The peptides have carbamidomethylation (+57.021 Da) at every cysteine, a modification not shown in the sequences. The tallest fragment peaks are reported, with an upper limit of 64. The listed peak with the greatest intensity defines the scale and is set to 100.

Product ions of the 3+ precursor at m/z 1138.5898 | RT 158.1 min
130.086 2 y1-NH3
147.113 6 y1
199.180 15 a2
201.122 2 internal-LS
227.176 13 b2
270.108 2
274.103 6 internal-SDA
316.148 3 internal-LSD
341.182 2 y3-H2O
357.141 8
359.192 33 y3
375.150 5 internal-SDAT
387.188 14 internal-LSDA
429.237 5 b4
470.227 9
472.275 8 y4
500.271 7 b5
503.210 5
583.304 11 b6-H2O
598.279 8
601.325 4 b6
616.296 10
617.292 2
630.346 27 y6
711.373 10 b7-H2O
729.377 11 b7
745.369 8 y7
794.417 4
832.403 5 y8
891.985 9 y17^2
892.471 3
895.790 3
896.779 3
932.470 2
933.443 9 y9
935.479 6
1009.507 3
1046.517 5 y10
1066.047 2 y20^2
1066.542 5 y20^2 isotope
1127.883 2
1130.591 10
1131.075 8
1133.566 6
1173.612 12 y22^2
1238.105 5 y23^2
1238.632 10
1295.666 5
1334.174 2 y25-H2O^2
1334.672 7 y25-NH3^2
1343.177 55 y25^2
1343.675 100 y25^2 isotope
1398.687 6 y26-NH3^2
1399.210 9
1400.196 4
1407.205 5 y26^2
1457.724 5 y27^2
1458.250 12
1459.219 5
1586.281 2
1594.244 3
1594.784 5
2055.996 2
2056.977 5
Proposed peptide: ILSDATQPLESQNFSPVVRDAVITSN[Deamidated]GTLPDK, probability 99%
Calculated mass: 3412.7362 Da | Protein match: Alpha-aminoadipic semialdehyde synthase, mitochondrial (AASS, Q9UDR5) | Position in protein: 427-458 | Species: Homo sapiens | Observed mass: 3412.748 Da | Order not fixed by the main ion series: S3-D4, P8-L9, S11-Q12, N13-S15, P16-V22, G27-T28, P30-D31

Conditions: Species sampled: Homo sapiens. Experimental condition: method: Q Exactive, LC-MS/MS. Fragmentation by HCD.